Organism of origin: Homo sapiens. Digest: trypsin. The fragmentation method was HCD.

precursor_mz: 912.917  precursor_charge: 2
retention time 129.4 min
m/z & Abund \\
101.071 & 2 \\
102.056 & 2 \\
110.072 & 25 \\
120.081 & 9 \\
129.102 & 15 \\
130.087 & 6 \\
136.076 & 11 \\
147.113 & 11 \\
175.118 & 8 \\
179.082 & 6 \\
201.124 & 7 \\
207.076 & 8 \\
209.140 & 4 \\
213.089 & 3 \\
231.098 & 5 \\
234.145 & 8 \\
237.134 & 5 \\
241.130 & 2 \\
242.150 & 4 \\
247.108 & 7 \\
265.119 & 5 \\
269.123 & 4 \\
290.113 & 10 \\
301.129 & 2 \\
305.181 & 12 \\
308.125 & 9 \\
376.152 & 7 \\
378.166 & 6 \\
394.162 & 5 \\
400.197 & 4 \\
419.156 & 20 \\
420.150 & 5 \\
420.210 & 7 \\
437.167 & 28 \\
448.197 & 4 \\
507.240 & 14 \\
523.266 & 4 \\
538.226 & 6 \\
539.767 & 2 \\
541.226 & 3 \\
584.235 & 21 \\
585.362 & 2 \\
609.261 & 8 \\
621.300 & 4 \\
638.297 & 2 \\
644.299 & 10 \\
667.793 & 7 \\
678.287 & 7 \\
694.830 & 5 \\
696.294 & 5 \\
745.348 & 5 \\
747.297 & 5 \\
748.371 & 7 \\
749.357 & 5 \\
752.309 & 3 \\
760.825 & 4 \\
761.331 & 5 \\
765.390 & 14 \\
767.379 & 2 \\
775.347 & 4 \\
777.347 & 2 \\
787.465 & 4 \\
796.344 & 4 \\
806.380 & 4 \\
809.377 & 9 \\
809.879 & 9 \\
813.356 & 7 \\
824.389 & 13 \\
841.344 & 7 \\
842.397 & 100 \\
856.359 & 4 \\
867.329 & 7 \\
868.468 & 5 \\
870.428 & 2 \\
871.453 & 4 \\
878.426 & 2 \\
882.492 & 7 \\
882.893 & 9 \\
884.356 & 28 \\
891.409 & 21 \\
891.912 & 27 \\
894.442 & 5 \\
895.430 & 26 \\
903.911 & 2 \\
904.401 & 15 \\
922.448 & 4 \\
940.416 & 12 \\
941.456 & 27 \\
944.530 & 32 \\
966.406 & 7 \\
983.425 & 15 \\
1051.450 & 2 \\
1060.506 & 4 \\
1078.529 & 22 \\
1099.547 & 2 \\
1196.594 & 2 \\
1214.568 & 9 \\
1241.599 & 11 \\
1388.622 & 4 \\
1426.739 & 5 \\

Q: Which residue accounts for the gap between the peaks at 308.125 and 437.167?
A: A gap of 129.042 fits glutamate (E), residue mass 129.043.

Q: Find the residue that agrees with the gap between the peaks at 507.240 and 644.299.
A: Gap of 137.059 observed, consistent with residue mass 137.059 for histidine (H).

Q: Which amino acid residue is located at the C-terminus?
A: It is lysine (K).

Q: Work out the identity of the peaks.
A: {"147.11": "y(1)", "234.15": "y(2)", "305.18": "y(3)", "420.21": "y(4)", "507.24": "y(5)", "644.30": "y(6)", "745.35": "y(7)", "842.40": "y(8)", "1078.53": "y(10)", "539.77": "y(10)^2", "1241.60": "y(11)", "621.30": "y(11)^2", "694.83": "y(12)^2", "809.88": "y(14)^2", "207.08": "b(1)", "308.13": "b(2)", "437.17": "b(3)", "584.24": "b(4)", "747.30": "b(5)", "884.36": "b(6)", "983.43": "b(7)", "760.83": "b(12)^2", "796.34": "b(13)^2", "129.10": "y(1)-H2O", "130.09": "y(1)-NH3", "824.39": "y(8)-H2O", "290.11": "b(2)-H2O", "419.16": "b(3)-H2O", "179.08": "a(1)", "856.36": "a(6)", "903.91": "prec-H2O^2", "904.40": "prec-NH3^2", "209.14": "internal HV-CO", "213.09": "internal TE-H2O", "231.10": "internal TE", "237.13": "internal HV", "301.13": "internal YH", "378.17": "internal TEF", "400.20": "internal YHV", "448.20": "internal FYH", "538.23": "internal PTHSD", "541.23": "internal TEFY", "609.26": "internal PTHSDA", "102.06": "imm E", "110.07": "imm H", "120.08": "imm F", "136.08": "imm Y", "761.33": "b(12)^2 M+1"}

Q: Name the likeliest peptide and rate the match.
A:
1. [Carbamyl]-YTEFYHVPTHSDASK (confidence 0.99)

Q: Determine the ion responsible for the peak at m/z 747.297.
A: m/z 747.297, ion b(5), the first 5 residues (YTEFY), charge 1+.

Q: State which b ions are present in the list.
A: b1, b2, b3, b4, b5, b6, b7, b12 and b13.

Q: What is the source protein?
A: PDZ and LIM domain protein 5 (PDLIM5, Q96HC4), residues 247 to 261.

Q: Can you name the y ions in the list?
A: y1, y2, y3, y4, y5, y6, y7, y8, y10, y11, y12 and y14.